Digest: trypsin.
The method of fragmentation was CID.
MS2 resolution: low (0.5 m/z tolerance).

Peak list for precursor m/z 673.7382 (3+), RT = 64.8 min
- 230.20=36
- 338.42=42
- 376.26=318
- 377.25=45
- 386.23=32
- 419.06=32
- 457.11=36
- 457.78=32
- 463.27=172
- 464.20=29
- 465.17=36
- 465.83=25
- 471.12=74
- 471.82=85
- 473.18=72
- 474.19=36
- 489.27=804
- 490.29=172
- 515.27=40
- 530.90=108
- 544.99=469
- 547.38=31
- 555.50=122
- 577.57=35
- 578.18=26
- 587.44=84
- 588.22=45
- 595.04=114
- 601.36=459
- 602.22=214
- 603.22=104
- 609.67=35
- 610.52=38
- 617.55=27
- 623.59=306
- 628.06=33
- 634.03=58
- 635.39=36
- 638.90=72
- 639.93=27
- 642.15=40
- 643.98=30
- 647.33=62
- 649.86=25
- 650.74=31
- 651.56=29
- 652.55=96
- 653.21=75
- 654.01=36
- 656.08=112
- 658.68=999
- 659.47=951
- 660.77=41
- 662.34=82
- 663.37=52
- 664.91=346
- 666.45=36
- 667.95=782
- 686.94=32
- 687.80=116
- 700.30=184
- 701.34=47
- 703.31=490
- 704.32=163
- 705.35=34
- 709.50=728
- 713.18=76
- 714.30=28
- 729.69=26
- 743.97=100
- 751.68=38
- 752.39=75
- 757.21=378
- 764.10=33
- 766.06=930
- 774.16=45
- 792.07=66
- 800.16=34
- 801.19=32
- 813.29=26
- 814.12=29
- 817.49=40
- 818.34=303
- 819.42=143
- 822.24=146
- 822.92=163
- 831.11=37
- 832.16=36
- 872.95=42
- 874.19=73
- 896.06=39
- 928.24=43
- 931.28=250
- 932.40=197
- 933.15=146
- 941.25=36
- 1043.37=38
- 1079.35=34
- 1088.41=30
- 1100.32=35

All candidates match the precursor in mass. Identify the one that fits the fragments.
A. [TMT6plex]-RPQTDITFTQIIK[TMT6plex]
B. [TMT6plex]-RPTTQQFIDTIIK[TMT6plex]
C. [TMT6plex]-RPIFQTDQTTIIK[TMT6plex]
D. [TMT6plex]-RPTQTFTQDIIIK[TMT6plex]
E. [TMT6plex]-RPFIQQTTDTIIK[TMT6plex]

[TMT6plex]-RPTTQQFIDTIIK[TMT6plex], listed as B. Matches among the b and y ions: 15 for A, 20 for B, 13 for C, 13 for D and 15 for E.

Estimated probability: 0.99
Assignments:
376.26,y1
377.25,y1 isotope
386.23,b1
465.17,b2-H2O
489.27,y2
490.29,y2 isotope
530.90,y7-H2O++
544.99,b7++
601.36,b8++
658.68,b9++
700.30,b10-H2O++
703.31,y4
704.32,y4 isotope
709.50,b10++
766.06,b11++
813.29,b5
818.34,y5
819.42,y5 isotope
822.92,b12++
931.28,y6
941.25,b6
1088.41,b7